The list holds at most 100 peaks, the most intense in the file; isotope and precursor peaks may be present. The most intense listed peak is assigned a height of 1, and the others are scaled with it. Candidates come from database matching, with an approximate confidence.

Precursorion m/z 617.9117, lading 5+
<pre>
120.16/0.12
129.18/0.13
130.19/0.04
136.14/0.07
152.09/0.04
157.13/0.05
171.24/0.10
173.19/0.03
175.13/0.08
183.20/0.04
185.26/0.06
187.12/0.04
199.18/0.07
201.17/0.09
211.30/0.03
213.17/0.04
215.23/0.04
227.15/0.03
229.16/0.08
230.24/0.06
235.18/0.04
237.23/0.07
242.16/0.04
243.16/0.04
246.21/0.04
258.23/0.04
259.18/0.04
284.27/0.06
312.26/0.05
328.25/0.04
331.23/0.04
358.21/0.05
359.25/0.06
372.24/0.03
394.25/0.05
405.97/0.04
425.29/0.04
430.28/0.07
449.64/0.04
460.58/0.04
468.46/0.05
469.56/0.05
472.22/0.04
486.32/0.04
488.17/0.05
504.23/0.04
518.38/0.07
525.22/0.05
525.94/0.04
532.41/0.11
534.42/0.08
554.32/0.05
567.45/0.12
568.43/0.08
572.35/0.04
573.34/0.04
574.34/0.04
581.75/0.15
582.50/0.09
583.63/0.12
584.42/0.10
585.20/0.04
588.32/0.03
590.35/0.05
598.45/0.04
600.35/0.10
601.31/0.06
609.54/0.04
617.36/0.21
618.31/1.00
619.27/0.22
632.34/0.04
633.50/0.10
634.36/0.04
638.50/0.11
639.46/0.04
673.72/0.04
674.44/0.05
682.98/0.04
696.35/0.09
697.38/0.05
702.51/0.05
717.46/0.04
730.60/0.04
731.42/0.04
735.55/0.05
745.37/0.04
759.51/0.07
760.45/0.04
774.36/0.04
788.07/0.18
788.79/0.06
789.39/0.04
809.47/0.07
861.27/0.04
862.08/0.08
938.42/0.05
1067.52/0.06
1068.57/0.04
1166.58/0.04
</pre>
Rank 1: TYDAHRDGFVIAGGGGM(+15.99)VVVEELEHALAR (prob. 99%)
Modified residues: oxidation on M17; Monoisotopic mass: 3084.5087 Da; Matched intensity: 26%; Backbone bonds with an ion: 18 of 28; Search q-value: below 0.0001; Protein's organism: Escherichia coli
Labelled peaks: 175.13 y1, 246.21 y2, 359.25 y3, 430.28 y4, 567.45 y5, 696.35 y6, 809.47 y7, 938.42 y8, 1067.52 y9, 1166.58 y10, 682.98 y12++, 588.32 b5, 532.41 b9++, 581.75 b10++, 638.50 b11++, 702.51 b13++, 759.51 b15++, 788.07 b16++, 157.13 y1-H2O, 237.23 a2, 120.16 immonium F, 136.14 immonium Y, 697.38 y6 isotope, 1068.57 y9 isotope

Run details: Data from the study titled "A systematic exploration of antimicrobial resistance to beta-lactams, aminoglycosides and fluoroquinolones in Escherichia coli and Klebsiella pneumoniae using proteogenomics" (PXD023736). Species: Escherichia coli. Sample conditions: material: cell pellet; medium: Mueller-Hinton II broth; time: overnight culture. enzyme=trypsin. Instrument: Orbitrap Fusion Lumos (fragmentation by HCD). Fragment masses are of low resolution, good to about 0.5 m/z.